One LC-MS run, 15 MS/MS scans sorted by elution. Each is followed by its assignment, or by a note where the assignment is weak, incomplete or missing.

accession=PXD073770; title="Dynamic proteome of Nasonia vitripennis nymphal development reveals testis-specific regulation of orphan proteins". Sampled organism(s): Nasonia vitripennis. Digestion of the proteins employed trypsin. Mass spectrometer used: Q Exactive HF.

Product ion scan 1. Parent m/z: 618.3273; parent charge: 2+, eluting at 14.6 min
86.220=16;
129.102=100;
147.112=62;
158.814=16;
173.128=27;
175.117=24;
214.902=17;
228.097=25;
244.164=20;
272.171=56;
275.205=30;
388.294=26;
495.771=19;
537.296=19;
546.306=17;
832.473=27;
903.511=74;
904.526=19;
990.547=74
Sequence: GSTSADETVIKK
Reliability: very strong
Protein match: RNA polymerase II-associated protein 3 (A0A7M7H5T5)
Taxon: Nasonia vitripennis
Neutral mass: 1234.640 Da
Peaks accounted for: [(129.102, "y1-18"), (990.547, "y9"), (903.511, "y8"), (147.112, "y1"), (275.205, "y2"), (832.473, "y7"), (388.294, "y3"), (228.097, "b3-18"), (537.296, "y10-18(2+)"), (495.771, "y9(2+)"), (546.306, "y10(2+)")]

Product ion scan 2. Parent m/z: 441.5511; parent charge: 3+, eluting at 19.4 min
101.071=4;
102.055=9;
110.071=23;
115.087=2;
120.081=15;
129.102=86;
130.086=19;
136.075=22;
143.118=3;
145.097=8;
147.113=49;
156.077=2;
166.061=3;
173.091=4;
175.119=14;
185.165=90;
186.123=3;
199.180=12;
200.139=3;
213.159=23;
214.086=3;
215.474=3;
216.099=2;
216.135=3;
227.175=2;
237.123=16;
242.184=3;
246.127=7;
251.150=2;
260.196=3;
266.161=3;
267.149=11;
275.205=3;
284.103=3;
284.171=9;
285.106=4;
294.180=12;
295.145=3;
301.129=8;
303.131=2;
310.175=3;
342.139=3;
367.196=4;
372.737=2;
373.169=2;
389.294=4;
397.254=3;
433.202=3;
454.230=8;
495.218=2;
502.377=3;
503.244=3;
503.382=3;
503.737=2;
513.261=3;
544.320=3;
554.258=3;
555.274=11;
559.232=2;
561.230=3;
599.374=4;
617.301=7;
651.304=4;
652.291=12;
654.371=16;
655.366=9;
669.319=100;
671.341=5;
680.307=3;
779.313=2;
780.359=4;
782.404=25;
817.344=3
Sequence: not identified
Neutral mass: 1321.631 Da

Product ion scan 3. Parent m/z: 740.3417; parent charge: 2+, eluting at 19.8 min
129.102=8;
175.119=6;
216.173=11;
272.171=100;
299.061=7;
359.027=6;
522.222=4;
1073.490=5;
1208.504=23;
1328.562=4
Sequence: YDKDGGAEISGDPR
Reliability: strong
Neutral mass: 1478.669 Da
Peaks accounted for: [(272.171, "y2"), (1208.504, "b12"), (175.119, "y1"), (1073.490, "y11"), (522.222, "b4")]

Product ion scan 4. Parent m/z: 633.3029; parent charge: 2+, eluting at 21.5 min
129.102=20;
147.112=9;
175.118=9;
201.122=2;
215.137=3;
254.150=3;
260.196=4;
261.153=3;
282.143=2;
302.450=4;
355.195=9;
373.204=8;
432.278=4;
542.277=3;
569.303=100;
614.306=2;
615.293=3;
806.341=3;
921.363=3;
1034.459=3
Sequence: unknown
Neutral mass: 1264.591 Da

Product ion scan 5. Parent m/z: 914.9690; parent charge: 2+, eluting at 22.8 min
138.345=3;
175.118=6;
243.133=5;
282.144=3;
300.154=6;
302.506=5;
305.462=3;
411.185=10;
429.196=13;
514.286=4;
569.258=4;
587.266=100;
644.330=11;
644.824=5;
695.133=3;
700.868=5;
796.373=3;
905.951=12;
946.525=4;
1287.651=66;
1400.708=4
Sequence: unidentified
Neutral mass: 1827.923 Da

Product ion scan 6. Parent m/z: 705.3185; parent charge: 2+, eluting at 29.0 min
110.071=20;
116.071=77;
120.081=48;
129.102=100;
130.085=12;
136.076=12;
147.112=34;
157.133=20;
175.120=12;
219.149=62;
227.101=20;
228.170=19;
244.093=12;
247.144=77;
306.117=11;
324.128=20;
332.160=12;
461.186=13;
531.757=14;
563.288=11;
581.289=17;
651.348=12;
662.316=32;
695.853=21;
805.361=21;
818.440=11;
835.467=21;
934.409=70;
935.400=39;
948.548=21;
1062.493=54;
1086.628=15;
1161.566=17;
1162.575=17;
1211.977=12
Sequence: no confident match
Neutral mass: 1408.622 Da
A peptide near this m/z would explain some peaks: EGHHIALAQSFAK, charge 2, m/z 704.87; its peaks: y1 147.112, b3 324.128, b4 461.186, y6 651.348, y8 835.467, y9 948.548

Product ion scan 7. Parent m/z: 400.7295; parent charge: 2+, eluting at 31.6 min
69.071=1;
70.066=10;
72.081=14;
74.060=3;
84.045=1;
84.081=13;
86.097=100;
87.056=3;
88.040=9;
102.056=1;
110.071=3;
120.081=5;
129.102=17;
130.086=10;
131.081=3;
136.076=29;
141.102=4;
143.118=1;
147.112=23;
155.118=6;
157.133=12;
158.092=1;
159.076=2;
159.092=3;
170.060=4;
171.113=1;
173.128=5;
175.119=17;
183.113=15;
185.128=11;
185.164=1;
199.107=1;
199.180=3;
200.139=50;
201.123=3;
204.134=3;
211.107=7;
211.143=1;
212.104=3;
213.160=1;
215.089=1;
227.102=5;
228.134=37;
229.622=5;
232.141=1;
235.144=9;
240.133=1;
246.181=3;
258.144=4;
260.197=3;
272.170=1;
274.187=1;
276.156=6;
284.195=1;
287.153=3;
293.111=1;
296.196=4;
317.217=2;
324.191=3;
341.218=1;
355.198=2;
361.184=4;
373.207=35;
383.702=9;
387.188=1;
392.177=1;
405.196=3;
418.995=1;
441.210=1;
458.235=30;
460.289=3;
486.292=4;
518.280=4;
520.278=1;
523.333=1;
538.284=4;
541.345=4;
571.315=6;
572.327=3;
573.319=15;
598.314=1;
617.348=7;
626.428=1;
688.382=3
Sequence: NISLPEK
Reliability: moderate
Neutral mass: 799.444 Da
Peaks accounted for: [(86.097, "imm(L/I)"), (200.139, "a2"), (228.134, "b2"), (373.207, "y3"), (147.112, "y1"), (129.102, "y1-18"), (573.319, "y5"), (183.113, "int(IS-18)"), (84.081, "imm(K-17)"), (70.066, "imm(P)"), (130.086, "y1-17"), (211.107, "b2-17"), (276.156, "y2"), (173.128, "int(IS-28)"), (227.102, "int(PE)"), (486.292, "y4"), (258.144, "y2-18"), (87.056, "a1"), (201.123, "int(IS)"), (355.198, "y3-18"), (199.107, "int(PE-28)"), (84.045, "imm(E-18)"), (211.143, "int(LP)"), (102.056, "imm(E)")]

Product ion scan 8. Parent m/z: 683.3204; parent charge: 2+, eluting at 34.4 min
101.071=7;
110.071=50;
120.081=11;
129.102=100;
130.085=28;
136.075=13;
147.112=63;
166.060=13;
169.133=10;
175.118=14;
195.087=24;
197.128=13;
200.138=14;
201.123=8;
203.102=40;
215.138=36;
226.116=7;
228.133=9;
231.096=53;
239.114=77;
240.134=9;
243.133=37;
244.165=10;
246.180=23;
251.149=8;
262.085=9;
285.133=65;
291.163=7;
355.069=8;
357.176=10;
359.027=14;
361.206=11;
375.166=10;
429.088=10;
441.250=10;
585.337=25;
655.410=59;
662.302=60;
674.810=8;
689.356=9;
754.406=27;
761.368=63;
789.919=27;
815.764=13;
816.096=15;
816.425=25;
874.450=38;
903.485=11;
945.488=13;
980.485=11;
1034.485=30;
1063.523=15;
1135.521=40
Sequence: TETC[+57.0215]LVNC[+57.0215]VNR
Reliability: strong
Protein match: Mitochondrial import inner membrane translocase subunit (A0A7M7Q8H2)
Taxon: Nasonia vitripennis
Neutral mass: 1364.626 Da
Peaks accounted for: [(761.368, "y6"), (662.302, "y5"), (231.096, "b2"), (1135.521, "y9"), (203.102, "a2"), (874.450, "y7"), (1034.485, "y8"), (175.118, "y1"), (375.166, "int(TC[+57.0215]L)")]

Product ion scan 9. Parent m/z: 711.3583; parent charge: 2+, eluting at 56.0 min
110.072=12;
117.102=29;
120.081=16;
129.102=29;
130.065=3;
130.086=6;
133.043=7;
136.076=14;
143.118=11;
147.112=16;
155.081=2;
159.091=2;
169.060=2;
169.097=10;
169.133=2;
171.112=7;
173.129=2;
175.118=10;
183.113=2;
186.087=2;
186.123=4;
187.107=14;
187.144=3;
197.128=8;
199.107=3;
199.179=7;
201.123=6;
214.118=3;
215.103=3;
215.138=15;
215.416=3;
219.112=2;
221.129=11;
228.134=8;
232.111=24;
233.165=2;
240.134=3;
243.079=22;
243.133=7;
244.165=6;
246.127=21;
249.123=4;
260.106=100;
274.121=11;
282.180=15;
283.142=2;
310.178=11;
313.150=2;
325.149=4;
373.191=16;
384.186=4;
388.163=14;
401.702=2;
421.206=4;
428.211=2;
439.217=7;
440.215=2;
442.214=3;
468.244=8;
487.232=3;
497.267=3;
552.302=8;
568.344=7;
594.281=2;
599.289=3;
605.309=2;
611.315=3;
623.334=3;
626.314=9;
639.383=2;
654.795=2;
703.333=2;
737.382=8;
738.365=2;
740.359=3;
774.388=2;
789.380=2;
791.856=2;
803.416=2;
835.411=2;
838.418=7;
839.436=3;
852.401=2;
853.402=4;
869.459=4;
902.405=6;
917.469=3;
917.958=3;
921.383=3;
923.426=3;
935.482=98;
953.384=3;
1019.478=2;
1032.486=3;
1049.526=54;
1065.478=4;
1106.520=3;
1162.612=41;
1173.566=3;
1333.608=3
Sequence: unassigned
Neutral mass: 1420.702 Da

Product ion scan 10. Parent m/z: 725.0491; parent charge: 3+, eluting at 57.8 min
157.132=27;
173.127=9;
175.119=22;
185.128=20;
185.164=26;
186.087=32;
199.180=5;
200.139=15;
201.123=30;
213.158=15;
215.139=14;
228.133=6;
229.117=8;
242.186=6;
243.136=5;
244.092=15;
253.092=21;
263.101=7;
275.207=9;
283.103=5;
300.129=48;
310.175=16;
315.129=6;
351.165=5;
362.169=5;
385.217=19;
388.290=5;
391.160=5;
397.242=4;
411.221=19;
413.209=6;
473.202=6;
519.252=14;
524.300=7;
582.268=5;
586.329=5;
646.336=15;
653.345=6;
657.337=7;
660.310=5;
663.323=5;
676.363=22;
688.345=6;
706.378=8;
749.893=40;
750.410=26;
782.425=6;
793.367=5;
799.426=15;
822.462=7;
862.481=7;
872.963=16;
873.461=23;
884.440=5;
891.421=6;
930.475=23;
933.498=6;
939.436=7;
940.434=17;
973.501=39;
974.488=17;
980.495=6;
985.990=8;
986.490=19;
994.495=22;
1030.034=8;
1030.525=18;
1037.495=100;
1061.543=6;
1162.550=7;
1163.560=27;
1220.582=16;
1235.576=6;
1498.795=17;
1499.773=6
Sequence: no confident match
Neutral mass: 2172.125 Da

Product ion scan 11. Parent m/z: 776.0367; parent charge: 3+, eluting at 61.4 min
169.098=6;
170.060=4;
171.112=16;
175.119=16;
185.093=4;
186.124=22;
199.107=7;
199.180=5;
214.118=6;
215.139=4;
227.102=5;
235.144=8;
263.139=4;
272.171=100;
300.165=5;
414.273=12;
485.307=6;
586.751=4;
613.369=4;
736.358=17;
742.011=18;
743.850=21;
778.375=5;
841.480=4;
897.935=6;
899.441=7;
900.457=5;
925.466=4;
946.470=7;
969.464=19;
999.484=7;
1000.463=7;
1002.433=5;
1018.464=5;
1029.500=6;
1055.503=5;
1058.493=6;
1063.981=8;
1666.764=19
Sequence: unknown
Neutral mass: 2325.088 Da

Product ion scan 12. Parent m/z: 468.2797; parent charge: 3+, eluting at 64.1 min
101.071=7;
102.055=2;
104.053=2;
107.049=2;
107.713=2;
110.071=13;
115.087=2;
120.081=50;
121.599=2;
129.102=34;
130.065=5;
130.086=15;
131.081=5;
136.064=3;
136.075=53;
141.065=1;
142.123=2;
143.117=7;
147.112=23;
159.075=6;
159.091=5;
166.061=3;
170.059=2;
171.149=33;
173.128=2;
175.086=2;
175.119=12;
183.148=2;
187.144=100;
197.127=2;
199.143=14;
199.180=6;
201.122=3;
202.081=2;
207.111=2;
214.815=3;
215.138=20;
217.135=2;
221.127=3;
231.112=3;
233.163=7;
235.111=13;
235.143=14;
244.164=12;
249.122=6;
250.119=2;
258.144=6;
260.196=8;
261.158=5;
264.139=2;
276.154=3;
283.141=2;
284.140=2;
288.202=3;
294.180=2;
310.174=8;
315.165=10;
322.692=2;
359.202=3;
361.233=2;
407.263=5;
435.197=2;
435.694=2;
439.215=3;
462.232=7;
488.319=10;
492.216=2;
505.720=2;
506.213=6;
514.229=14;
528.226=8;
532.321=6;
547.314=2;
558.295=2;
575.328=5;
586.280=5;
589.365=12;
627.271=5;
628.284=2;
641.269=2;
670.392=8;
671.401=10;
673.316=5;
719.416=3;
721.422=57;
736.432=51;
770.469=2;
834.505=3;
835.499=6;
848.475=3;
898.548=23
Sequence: unassigned
Neutral mass: 1401.817 Da

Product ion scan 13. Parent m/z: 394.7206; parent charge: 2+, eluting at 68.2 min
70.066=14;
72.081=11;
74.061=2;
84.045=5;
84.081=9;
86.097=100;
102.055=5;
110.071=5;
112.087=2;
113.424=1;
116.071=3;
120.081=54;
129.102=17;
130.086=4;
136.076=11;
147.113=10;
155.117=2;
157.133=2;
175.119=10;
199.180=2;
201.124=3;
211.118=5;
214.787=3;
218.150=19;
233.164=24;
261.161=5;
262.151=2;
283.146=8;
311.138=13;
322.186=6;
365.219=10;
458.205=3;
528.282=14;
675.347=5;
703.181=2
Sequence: no reliable match
Neutral mass: 787.427 Da

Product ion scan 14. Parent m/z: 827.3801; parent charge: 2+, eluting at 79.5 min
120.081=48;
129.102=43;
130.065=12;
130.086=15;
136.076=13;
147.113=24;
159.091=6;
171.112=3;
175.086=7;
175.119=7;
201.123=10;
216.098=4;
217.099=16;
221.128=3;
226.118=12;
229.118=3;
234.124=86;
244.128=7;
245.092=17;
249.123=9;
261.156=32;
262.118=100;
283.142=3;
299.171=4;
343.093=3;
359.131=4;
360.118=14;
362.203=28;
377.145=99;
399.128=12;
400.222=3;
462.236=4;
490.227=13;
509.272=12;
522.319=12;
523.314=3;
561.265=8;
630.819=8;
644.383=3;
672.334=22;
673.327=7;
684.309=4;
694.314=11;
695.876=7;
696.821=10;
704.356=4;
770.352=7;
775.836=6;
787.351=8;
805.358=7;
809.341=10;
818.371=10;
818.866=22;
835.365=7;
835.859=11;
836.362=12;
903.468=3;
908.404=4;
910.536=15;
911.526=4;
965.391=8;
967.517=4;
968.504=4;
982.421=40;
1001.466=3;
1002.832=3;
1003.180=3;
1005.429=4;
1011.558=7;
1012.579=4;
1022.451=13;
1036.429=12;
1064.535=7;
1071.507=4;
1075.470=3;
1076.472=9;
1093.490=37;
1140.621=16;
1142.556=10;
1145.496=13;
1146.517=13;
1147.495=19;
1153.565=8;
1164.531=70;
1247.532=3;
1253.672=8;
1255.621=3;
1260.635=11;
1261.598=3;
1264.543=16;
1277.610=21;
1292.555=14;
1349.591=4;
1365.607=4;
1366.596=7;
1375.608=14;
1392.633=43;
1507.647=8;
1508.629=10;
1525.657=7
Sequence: unknown
Neutral mass: 1652.746 Da

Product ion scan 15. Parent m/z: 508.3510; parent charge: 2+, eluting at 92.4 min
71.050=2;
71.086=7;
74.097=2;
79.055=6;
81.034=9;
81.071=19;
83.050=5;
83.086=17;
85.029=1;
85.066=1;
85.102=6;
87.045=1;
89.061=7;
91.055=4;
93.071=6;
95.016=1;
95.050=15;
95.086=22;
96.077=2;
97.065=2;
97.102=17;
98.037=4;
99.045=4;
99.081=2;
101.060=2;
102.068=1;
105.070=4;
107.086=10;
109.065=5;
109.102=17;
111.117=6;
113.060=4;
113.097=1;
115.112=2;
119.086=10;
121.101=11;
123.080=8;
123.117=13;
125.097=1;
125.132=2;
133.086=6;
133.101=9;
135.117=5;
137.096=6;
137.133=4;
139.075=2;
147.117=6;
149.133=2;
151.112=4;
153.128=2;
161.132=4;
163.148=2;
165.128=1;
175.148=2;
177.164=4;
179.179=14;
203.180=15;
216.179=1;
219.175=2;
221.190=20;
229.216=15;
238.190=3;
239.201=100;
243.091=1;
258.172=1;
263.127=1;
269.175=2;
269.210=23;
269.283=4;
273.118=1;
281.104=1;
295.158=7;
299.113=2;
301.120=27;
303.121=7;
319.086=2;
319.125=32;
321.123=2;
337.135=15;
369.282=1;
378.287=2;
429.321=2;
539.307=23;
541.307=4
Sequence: no peptide assigned
Neutral mass: 1014.687 Da